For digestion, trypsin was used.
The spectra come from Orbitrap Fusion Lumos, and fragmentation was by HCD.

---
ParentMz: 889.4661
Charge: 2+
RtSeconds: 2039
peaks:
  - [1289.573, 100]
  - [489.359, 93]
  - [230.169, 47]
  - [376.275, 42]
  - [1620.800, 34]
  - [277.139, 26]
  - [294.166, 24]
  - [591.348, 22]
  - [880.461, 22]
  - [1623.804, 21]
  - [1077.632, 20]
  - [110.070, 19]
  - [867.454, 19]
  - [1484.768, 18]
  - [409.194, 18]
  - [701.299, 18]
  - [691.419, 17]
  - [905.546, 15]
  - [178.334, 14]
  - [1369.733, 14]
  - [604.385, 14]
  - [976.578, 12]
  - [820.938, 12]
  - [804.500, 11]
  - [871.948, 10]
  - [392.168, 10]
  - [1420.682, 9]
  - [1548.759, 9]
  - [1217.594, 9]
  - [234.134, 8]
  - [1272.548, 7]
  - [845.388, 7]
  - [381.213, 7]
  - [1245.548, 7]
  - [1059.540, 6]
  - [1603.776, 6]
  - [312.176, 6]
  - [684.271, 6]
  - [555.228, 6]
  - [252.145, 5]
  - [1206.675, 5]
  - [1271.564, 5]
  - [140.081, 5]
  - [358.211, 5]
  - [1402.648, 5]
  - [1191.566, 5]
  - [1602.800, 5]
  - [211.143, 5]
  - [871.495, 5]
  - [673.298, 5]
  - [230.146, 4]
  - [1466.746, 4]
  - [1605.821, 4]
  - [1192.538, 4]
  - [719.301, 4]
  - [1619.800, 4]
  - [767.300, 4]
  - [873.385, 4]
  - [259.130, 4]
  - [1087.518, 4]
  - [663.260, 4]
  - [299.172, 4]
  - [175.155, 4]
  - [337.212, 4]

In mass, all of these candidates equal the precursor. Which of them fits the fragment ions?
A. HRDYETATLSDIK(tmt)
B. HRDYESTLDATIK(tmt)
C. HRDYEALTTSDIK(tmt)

Pick A, HRDYETATLSDIK(tmt). Count the b and y ions that match: 19 for A, 12 for B and 15 for C.

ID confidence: confident
Peaks accounted for: b11+ at 1289.573, y2+ at 489.359, tag ion at 230.169, y1+ at 376.275, b2-NH3+ at 277.139, b2+ at 294.166, p-H2O++ at 880.461, y8+ at 1077.632, Imm-H at 110.070, y11+ at 1484.768, b3+ at 409.194, b5+ at 701.299, y4+ at 691.419, y6+ at 905.546, y10+ at 1369.733, y3+ at 604.385, y7+ at 976.578, y12++ at 820.938, y5+ at 804.500, b3-NH3+ at 392.168, b11-NH3+ at 1272.548, a7+ at 845.388, b5-NH3+ at 684.271, b4-NH3+ at 555.228, y9+ at 1206.675, b11-H2O+ at 1271.564, b12+ at 1402.648, y11-H2O+ at 1466.746, b7+ at 873.385, b9+ at 1087.518